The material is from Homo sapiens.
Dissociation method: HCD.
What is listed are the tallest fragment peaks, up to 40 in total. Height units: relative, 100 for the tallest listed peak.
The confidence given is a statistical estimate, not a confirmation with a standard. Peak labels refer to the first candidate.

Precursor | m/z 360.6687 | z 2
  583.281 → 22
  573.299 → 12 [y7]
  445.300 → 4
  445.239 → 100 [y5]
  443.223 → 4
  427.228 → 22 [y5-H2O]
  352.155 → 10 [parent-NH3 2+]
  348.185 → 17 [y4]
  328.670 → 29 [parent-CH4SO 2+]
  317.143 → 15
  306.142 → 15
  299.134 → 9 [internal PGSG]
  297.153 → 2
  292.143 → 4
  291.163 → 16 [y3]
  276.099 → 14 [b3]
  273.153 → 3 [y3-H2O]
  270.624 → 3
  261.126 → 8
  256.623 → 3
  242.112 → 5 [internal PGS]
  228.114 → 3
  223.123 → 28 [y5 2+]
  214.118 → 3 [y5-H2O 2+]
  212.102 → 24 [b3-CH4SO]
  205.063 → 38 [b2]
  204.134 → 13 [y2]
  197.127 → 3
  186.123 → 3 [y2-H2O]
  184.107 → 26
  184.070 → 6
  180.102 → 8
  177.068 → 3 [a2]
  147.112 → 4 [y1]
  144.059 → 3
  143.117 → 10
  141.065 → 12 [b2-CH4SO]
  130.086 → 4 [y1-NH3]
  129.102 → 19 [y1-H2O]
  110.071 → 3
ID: M(ox)GAPGSGK
P(correct): 0.99
Modified residues: oxidation on M1; Elemental formula: C28H49N9O11S; Calculated mass: 719.3272 Da; Bonds covered: 7 of 7; Protein match: GTP:AMP phosphotransferase AK3, mitochondrial (AK3, Q9UIJ7); Residues: 13-20; Neutral mass: 719.323 Da